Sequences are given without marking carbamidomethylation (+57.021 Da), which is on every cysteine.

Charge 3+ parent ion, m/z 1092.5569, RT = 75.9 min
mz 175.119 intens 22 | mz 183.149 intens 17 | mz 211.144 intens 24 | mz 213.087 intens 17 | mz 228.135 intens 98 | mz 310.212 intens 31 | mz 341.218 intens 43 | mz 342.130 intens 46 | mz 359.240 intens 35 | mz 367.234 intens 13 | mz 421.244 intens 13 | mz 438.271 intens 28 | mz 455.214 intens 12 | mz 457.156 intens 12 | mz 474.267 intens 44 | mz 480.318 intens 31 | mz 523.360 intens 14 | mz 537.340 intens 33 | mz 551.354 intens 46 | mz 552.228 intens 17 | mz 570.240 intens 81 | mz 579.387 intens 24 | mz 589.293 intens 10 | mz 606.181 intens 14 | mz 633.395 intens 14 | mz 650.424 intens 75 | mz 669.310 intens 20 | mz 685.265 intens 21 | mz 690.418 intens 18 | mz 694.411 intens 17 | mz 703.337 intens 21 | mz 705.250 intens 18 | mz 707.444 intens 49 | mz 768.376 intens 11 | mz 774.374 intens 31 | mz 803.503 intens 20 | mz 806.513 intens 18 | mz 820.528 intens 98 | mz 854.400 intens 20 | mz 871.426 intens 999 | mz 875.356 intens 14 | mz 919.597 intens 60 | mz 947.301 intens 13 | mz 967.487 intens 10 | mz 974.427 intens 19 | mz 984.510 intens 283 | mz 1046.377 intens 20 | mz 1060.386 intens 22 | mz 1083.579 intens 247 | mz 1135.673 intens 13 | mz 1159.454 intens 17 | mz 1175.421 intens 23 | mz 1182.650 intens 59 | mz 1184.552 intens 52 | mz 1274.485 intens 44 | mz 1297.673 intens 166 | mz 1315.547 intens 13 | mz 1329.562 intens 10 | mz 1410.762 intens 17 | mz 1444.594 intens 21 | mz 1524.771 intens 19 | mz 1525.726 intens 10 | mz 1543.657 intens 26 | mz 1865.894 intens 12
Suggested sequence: LNIPIVGIVDTNCDPDEIDVVIPANDDAIR
Chance of being right: 99%
Close rivals: nothing close
PTMs: only the fixed ones | Calculated mass: 3274.6391 Da | Precursor mass error: +3.0 ppm | Matched intensity: 87% | Cleavages seen: 22 of 29 | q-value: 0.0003 | Observed mass: 3274.649 Da | Residues the ladder does not order: L1-N2, D10-T11, N12-D14, P15-E17, A28-I29
Explained peaks:
* 175.119 = y1
* 183.149 = internal IP-CO
* 211.144 = internal IP
* 213.087 = internal DP
* 228.135 = b2
* 310.212 = internal PIV
* 341.218 = b3
* 342.130 = internal PDE
* 359.240 = y3
* 367.234 = internal PIVG
* 421.244 = b4-NH3
* 438.271 = b4
* 455.214 = internal PDEI
* 457.156 = internal DPDE
* 474.267 = y4
* 480.318 = internal PIVGI
* 523.360 = a5
* 551.354 = b5
* 570.240 = internal PDEID
* 579.387 = internal PIVGIV
* 589.293 = y5
* 633.395 = b6-NH3
* 650.424 = b6
* 669.310 = internal PDEIDV
* 690.418 = b7-NH3
* 703.337 = y6
* 707.444 = b7
* 774.374 = y7
* 803.503 = b8-NH3
* 820.528 = b8
* 854.400 = y8-NH3
* 871.426 = y8
* 919.597 = b9
* 967.487 = y9-NH3
* 984.510 = y9
* 1083.579 = y10
* 1135.673 = b11
* 1182.650 = y11
* 1297.673 = y12
* 1410.762 = y13
* 1524.771 = b14
* 1865.894 = b17

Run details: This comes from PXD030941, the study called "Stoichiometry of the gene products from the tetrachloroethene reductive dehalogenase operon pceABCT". Proteolytic enzyme: trypsin. Source instrument: Orbitrap Exploris 480.